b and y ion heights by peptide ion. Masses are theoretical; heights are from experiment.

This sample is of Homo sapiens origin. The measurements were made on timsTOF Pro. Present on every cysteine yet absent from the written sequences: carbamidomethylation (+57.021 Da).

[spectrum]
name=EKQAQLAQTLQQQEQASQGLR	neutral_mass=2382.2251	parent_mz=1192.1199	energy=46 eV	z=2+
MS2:
288.203 85 <y2>; 345.224 78 <y3>
473.283 67 <y4>; 560.315 75 <y5>
631.352 74 <y6>; 698.383 89 <b6>
759.411 38 <y7>; 769.420 53 <b7>
888.453 32 <y8>; 897.479 16 <b8>
1016.512 89 <y9>; 1111.611 60 <b10>
1239.669 15 <b11>; 1272.629 48 <y11>
1486.761 100 <y13>; 1614.819 62 <y14>
1685.857 19 <y15>

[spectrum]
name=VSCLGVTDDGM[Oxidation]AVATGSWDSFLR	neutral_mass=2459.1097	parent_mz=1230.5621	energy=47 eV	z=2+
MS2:
288.203 56 <y2>; 347.138 58 <b3>
435.271 43 <y3>; 460.222 75 <b4>
517.244 86 <b5>; 522.303 100 <y4>
616.312 74 <b6>; 637.330 44 <y5>
717.360 48 <b7>; 823.410 99 <y6>
832.387 11 <b8>; 910.442 36 <y7>
947.414 23 <b9>; 967.463 51 <y8>
1068.511 84 <y9>; 1139.548 35 <y10>
1151.471 63 <b11>; 1222.508 32 <b12>
1238.616 45 <y11>; 1309.654 26 <y12>
1493.661 49 <b15>

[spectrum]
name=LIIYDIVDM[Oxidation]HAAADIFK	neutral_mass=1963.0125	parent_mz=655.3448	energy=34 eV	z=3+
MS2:
227.175 39 <b2>; 294.181 84 <y2>
340.259 45 <b3>; 407.265 42 <y3>
436.735 68 <y8++>; 503.323 16 <b4>
510.253 87 <y9++>; 522.292 67 <y4>
567.766 100 <y10++>; 593.329 36 <y5>
617.300 63 <y11++>; 664.366 14 <y6>
673.842 47 <y12++>; 686.352 24 <b12++>
731.356 52 <y13++>; 735.404 59 <y7>
812.887 59 <y14++>; 869.429 39 <y15++>
872.462 33 <y8>; 1019.498 43 <y9>
1134.525 40 <y10>; 1233.593 33 <y11>

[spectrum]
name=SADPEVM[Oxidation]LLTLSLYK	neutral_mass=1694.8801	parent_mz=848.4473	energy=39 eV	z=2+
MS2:
274.103 84 <b3>; 310.176 47 <y2>
371.156 37 <b4>; 423.260 46 <y3>
500.199 66 <b5>; 510.292 86 <y4>
599.267 37 <b6>; 623.376 57 <y5>
724.424 34 <y6>; 746.303 68 <b7>
837.508 77 <y7>; 859.387 100 <b8>
950.592 14 <y8>; 972.471 51 <b9>
1097.627 43 <y9>; 1196.696 66 <y10>
1325.739 42 <y11>; 1422.791 46 <y12>

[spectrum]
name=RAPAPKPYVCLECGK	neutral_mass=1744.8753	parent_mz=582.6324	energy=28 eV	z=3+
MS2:
359.722 30 <b7++>; 364.165 32 <y3>
383.665 39 <y6++>; 396.235 100 <b4>
441.253 27 <b8++>; 490.787 29 <b9++>
493.208 24 <y4>; 493.288 52 <b5>
563.257 99 <y9++>; 570.803 25 <b10++>
606.292 30 <y5>; 621.383 67 <b6>
627.345 24 <b11++>; 675.831 20 <y11++>
691.866 13 <b12++>; 718.436 11 <b7>
766.322 24 <y6>; 771.881 33 <b13++>
865.391 31 <y7>; 881.499 17 <b8>
980.568 23 <b9>; 1028.454 36 <y8>
1125.507 23 <y9>

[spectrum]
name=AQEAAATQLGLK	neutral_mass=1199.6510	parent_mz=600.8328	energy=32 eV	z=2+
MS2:
260.197 8 <y2>; 317.218 4 <y3>
329.146 24 <b3>; 400.183 16 <b4>
430.302 21 <y4>; 471.220 31 <b5>
542.257 10 <b6>; 558.361 29 <y5>
659.409 27 <y6>; 730.446 29 <y7>
771.363 27 <b8>; 801.483 100 <y8>
872.520 37 <y9>; 884.447 8 <b9>
1001.563 27 <y10>

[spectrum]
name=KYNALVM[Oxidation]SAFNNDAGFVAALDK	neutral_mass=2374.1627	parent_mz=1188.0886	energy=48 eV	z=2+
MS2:
262.140 91 <y2>; 375.224 15 <y3>
406.208 92 <b3>; 446.261 86 <y4>
477.246 24 <b4>; 517.298 70 <y5>
590.330 97 <b5>; 689.398 53 <b6>
763.435 43 <y7>; 820.456 32 <y8>
836.433 91 <b7>; 891.493 11 <y9>
923.466 100 <b8>; 994.503 84 <b9>
1141.571 18 <b10>; 1255.614 11 <b11>
1369.657 28 <b12>; 1381.675 72 <y13>

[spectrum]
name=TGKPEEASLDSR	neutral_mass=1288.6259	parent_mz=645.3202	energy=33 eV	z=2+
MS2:
262.151 35 <y2>; 287.171 42 <b3>
377.178 10 <y3>; 384.224 5 <b4>
513.267 10 <b5>; 577.294 44 <y5>
642.309 34 <b6>; 648.331 17 <y6>
713.346 28 <b7>; 777.374 19 <y7>
800.378 19 <b8>; 906.416 14 <y8>
913.463 14 <b9>; 1003.469 100 <y9>
1028.490 20 <b10>; 1115.521 10 <b11>
1131.564 11 <y10>

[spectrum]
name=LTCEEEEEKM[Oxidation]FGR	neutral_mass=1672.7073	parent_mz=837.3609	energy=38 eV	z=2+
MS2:
232.140 52 <y2>; 375.170 14 <b3>
379.209 49 <y3>; 504.212 38 <b4>
526.244 33 <y4>; 633.255 27 <b5>
654.339 100 <y5>; 762.297 45 <b6>
783.382 27 <y6>; 891.340 34 <b7>
912.424 30 <y7>; 1020.383 28 <b8>
1041.467 35 <y8>; 1170.510 18 <y9>
1295.513 23 <b10>; 1299.552 19 <y10>
1459.583 17 <y11>; 1560.630 5 <y12>